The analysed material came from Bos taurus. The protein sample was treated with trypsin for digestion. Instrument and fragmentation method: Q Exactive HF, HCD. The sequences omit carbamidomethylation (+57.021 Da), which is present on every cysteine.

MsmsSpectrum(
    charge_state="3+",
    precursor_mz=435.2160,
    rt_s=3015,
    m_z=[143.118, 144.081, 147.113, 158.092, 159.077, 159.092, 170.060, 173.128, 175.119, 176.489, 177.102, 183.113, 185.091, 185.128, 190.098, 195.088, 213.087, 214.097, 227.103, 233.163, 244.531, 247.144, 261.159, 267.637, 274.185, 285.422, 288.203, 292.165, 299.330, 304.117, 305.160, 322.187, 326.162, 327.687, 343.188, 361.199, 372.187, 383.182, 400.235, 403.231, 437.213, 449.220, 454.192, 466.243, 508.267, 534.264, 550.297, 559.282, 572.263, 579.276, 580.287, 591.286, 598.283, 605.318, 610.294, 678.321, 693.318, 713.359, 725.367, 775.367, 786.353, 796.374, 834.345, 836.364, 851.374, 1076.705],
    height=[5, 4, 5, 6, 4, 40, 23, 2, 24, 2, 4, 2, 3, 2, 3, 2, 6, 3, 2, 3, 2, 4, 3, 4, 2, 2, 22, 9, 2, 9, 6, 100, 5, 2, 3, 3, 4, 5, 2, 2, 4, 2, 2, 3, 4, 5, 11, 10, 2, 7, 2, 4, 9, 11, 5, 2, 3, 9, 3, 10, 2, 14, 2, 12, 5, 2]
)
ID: WWRPSGPDFR (prob. 0.99)
Mass error: +0.3 ppm
Matched intensity: 50%
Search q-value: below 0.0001
Source protein: Sclerostin (SOST, Q9BG79)
Residues: 123-132
Organism: Bos taurus
Neutral mass: 1302.626 Da
Order not shown by the fragments: none
Peak assignments:
ion	m/z
y1-17	158.09
imm(W)	159.09
y1	175.12
internal-PS	185.09
internal-PD	213.09
y4^2	267.64
y2-17	305.16
y2	322.19
internal-WR	343.19
y3	437.21
internal-PSGPD	454.19
y8^2	466.24
y4	534.26
y9^2	559.28
y5	591.29
y6	678.32
b5	713.36
y7	775.37